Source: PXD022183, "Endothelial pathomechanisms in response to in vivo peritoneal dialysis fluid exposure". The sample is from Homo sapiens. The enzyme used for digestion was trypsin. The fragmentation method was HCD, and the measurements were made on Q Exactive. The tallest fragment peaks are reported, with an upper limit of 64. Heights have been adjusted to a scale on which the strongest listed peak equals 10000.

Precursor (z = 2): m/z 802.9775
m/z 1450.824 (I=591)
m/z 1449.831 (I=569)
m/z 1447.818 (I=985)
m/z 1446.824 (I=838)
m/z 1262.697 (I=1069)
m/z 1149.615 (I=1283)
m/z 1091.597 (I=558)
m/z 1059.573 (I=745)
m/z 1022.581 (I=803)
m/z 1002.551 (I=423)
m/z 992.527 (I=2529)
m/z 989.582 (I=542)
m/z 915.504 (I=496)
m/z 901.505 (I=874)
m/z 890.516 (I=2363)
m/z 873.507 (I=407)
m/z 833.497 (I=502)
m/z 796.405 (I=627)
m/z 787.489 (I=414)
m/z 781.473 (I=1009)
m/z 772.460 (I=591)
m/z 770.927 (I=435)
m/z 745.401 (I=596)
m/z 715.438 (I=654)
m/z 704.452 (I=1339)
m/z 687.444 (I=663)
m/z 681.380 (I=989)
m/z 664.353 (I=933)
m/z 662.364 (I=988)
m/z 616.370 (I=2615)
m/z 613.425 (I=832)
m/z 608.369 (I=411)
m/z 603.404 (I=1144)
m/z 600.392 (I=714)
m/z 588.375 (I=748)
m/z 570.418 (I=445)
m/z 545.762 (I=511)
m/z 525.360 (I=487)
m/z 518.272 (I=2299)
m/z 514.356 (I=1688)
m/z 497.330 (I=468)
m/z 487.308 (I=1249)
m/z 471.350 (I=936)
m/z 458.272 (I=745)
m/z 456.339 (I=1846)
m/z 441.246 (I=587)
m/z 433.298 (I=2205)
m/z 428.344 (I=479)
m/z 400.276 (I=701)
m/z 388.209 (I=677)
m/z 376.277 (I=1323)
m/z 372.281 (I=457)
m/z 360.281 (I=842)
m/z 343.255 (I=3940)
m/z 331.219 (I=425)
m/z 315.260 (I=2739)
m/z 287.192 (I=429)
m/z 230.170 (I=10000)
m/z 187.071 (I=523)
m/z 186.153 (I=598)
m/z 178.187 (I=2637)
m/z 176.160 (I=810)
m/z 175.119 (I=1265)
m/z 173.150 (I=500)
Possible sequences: {"(+229.16)-ILC(+57.02)VGETGLGK(+229.16)": "fairly confident, 95%", "(+229.16)-ILC(+57.02)VGETGIGK(+229.16)": "doubtful, 5%"}
Formula: C65[13C]8H127N15[15N]2O20S
Error: +2.0 ppm
Bond coverage: 10 of 10
Order not fixed by the main ion series: none
Fragment assignments, taking the likeliest candidate:
mz,ion
230.17,cleaved tag
315.26,a1
343.26,b1
376.28,y1
428.34,a2
433.30,y2
456.34,b2
588.38,a3
603.40,y4
616.37,b3
687.44,a4
704.45,y5
715.44,b4
772.46,b5
833.50,y6
873.51,a6
890.52,y7
901.51,b6
989.58,y8
1002.55,b7
1059.57,b8
1149.62,y9
1262.70,y10